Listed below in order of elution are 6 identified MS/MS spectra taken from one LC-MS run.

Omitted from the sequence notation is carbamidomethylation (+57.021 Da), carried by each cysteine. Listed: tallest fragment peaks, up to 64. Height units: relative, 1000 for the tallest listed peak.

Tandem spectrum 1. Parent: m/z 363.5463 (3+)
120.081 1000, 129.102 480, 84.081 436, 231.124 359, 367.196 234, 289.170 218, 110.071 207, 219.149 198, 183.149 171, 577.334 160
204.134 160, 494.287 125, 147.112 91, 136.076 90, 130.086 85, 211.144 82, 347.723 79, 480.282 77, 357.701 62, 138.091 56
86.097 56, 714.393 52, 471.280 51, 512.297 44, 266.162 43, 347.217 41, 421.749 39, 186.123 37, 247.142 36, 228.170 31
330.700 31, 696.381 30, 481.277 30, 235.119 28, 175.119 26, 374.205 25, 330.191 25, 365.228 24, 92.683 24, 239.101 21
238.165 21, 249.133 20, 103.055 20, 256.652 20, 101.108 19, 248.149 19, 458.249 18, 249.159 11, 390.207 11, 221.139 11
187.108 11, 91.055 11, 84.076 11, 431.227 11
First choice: FVKHPIYGK
Assignment confidence: high
Not ruled out: none close
Precursor error: -0.7 ppm
Bond coverage: 8 of 8
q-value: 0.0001
Order not fixed by the main ion series: none
Interpreted peaks: 84.081 K-NH3 immonium | 86.097 L/I immonium | 101.108 K immonium | 110.071 H immonium | 120.081 F immonium | 129.102 y1-H2O | 130.086 y1-NH3 | 136.076 Y immonium | 147.112 y1 | 183.149 int PI-CO | 186.123 y2-H2O | 187.108 y2-NH3 | 204.134 y2 | 211.144 int PI | 219.149 a2 | 228.170 int VK | 235.119 int HP | 238.165 int KH-CO | 247.142 b2 | 256.652 b4^2 | 266.162 int KH | 289.170 y5^2 | 357.701 y6^2 | 365.228 int VKH | 367.196 y3 | 374.205 int PIY | 421.749 y7^2 | 431.227 int PIYG | 471.280 y8^2 | 480.282 y4 | 494.287 b4-H2O | 512.297 b4 | 577.334 y5 | 714.393 y6

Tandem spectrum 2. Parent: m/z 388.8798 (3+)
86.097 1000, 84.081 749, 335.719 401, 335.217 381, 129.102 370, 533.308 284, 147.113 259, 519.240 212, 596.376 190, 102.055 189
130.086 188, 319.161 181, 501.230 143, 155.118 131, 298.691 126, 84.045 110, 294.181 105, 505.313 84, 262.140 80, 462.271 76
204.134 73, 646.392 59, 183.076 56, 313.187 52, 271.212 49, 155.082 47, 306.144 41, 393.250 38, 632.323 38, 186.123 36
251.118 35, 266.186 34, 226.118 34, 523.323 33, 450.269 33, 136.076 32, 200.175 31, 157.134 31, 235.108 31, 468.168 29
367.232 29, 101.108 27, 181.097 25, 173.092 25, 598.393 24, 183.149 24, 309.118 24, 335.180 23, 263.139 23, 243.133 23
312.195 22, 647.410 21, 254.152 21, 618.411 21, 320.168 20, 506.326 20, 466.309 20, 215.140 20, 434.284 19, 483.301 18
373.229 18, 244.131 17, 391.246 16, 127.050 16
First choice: KVYAAIEAGDK
Assignment confidence: high
Not ruled out: none close
Precursor error: -0.9 ppm
Bond coverage: 6 of 10
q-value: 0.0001
Order not fixed by the main ion series: K1-A4, E7-A8
Interpreted peaks: 84.045 E-H2O immonium | 84.081 K-NH3 immonium | 86.097 L/I immonium | 101.108 a1 | 102.055 E immonium | 129.102 y1-H2O | 130.086 y1-NH3 | 136.076 Y immonium | 147.113 y1 | 200.175 a2 | 215.140 int IE-CO | 235.108 int YA | 243.133 int IE | 244.131 y2-H2O | 251.118 y5-H2O^2 | 262.140 y2 | 263.139 int VY | 306.144 int YAA | 319.161 y3 | 462.271 b4 | 501.230 y5-H2O | 505.313 a5 | 519.240 y5 | 533.308 b5 | 632.323 y6 | 646.392 b6

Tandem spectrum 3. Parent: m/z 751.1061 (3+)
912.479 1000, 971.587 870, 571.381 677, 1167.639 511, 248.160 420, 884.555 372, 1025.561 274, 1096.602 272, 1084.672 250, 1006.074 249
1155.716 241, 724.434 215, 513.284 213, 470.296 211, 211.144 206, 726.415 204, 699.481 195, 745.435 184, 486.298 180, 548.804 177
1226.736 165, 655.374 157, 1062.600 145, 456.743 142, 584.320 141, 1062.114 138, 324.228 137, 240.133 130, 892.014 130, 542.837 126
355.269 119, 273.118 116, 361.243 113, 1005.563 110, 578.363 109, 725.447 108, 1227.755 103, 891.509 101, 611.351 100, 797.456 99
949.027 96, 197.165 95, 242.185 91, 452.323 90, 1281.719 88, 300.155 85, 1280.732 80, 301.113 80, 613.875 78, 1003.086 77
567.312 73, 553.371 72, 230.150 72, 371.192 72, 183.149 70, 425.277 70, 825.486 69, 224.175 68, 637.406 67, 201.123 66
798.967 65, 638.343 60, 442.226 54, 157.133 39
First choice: KLLDNAAADLAAISGQKPLITK
Assignment confidence: high
Not ruled out: none close
Precursor error: +0.8 ppm
Bond coverage: 17 of 21
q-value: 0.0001
Order not fixed by the main ion series: N5-A6, G15-Q16, P18-L19, T21-K22
Interpreted peaks: 183.149 int PL-CO | 201.123 int IS | 211.144 int PL | 224.175 b2-H2O | 230.150 y2-H2O | 242.185 b2 | 248.160 y2 | 273.118 int SGQ | 300.155 int ADL | 301.113 int DNA | 324.228 int PLI | 355.269 b3 | 361.243 y3 | 371.192 int AADL | 425.277 int PLIT | 452.323 int KPLI | 456.743 b9^2 | 470.296 b4 | 486.298 y9^2 | 513.284 b10^2 | 542.837 y10^2 | 548.804 b11^2 | 553.371 y5-H2O | 567.312 b5-NH3 | 571.381 y5 | 578.363 y11^2 | 584.320 b12^2 | 613.875 y12^2 | 638.343 b6-NH3 | 655.374 b6 | 699.481 y6 | 726.415 b7 | 745.435 precursor-NH3^3 | 797.456 b8 | 798.967 y16^2 | 825.486 y17-H2O^2 | 884.555 y8 | 891.509 y18^2 | 892.014 y18^2 iso1 | 912.479 b9 | 949.027 y19^2 | 971.587 y9 | 1005.563 y20^2 | 1025.561 b10 | 1062.114 y21^2 | 1084.672 y10 | 1096.602 b11 | 1155.716 y11 | 1167.639 b12 | 1226.736 y12 | 1280.732 b13

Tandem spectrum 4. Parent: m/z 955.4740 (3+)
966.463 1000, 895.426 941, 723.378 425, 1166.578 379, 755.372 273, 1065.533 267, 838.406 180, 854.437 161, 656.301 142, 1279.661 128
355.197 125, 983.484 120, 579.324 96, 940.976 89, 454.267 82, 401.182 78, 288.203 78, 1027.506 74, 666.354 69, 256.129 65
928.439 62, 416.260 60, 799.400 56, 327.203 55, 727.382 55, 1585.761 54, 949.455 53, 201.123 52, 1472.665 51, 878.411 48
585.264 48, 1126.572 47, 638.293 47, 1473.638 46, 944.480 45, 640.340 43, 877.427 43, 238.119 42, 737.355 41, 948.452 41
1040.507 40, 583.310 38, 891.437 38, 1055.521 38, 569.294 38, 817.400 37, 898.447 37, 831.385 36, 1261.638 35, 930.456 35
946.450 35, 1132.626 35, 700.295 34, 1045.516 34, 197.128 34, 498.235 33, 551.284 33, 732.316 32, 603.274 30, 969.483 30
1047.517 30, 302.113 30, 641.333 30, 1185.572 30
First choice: VDWPSAVVEGGSSGSGLLTVAGDGSYQLR
Assignment confidence: high
Not ruled out: none close
Precursor error: +0.5 ppm
Bond coverage: 20 of 28
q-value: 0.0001
Order not fixed by the main ion series: V1-W3, G11-G16, L28-R29
Interpreted peaks: 201.123 int TV | 238.119 int PSA-H2O | 256.129 int PSA | 288.203 y2 | 302.113 int DW | 355.197 int PSAV | 401.182 b3 | 416.260 y3 | 454.267 int PSAVV | 498.235 b4 | 579.324 y4 | 583.310 int PSAVVE | 585.264 b5 | 638.293 b6-H2O | 640.340 y12^2 | 656.301 b6 | 666.354 y5 | 723.378 y6 | 727.382 a7 | 737.355 b7-H2O | 755.372 b7 | 838.406 y7 | 854.437 b8 | 895.426 y8 | 948.452 y9-H2O | 966.463 y9 | 983.484 b9 | 1040.507 b10 | 1047.517 y10-H2O | 1055.521 y22^2 | 1065.533 y10 | 1166.578 y11 | 1279.661 y12 | 1472.665 b16 | 1585.761 b17

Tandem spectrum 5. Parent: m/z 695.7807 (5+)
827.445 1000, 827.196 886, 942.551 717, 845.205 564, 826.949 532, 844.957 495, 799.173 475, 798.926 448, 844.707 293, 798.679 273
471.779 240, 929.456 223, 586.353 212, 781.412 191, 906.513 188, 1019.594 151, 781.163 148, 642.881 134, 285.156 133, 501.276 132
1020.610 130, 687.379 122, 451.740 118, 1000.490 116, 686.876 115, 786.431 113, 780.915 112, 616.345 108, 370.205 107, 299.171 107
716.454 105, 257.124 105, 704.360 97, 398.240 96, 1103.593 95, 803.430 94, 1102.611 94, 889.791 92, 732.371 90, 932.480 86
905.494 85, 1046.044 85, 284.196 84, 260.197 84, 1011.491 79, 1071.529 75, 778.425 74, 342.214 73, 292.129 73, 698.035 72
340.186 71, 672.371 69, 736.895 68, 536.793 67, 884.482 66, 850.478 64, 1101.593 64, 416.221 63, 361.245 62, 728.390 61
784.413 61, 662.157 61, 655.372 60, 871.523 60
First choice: VAIANVLKEEGFIEDFKVEGDTKPELELTLK
Assignment confidence: fairly high
Not ruled out: none close
Precursor error: +3.6 ppm
Bond coverage: 14 of 30
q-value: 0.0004
Order not fixed by the main ion series: V1-I3, A4-E10, F12-I13, E14-D15, G20-D21, T22-K23, P24-E25, L26-L28, L30-K31
Interpreted peaks: 260.197 y2 | 284.196 b3 | 361.245 y3 | 471.779 y8^2 | 586.353 y10^2 | 616.345 y16^3 | 672.371 y12^2 | 716.454 y6 | 728.390 y13-NH3^2 | 736.895 y13^2 | 784.413 y20^3 | 786.431 y14^2 | 803.430 y21^3 | 850.478 y15^2 | 942.551 y8 | 1046.044 y18^2

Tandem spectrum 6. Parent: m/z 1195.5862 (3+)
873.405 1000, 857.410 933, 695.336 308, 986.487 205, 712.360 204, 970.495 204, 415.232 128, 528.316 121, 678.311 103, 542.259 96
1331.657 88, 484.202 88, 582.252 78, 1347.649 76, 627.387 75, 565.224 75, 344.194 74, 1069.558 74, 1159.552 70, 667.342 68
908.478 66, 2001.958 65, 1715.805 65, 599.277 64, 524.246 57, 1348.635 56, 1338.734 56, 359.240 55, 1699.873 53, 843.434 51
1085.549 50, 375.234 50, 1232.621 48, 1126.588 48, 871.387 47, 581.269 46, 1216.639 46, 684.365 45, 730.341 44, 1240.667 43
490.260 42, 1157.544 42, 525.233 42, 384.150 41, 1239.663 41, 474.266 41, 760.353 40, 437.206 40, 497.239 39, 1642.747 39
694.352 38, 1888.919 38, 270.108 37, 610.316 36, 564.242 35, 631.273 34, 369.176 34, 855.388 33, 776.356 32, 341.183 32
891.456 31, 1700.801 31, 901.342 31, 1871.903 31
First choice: EANNLGIPVFAIVDTNSNPDGVDYVIPGNDDAIR
Assignment confidence: fairly high
Not ruled out: none close
Precursor error: -1.8 ppm
Bond coverage: 16 of 33
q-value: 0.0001
Order not fixed by the main ion series: E1-L5, P8-V9, F10-A11, D14-N18, P19-V22, G28-D30, A32-R34
Interpreted peaks: 270.108 int PDG | 344.194 int PVF | 359.240 y3 | 369.176 int PDGV | 384.150 int NPDG | 415.232 int PVFA | 474.266 y4 | 484.202 int PDGVD | 524.246 b5-H2O | 525.233 b5-NH3 | 528.316 int PVFAI | 542.259 b5 | 581.269 b6-H2O | 582.252 b6-NH3 | 599.277 b6 | 627.387 int PVFAIV | 684.365 a7 | 694.352 b7-H2O | 695.336 b7-NH3 | 712.360 b7 | 760.353 y7 | 857.410 y8 | 891.456 b9-NH3 | 908.478 b9 | 970.495 y9 | 1069.558 y10 | 1126.588 b11 | 1232.621 y11 | 1239.663 b12 | 1240.667 b12 iso1 | 1338.734 b13 | 1347.649 y12 | 1715.805 y16

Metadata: Digestion was done with trypsin. Fragmentation by HCD.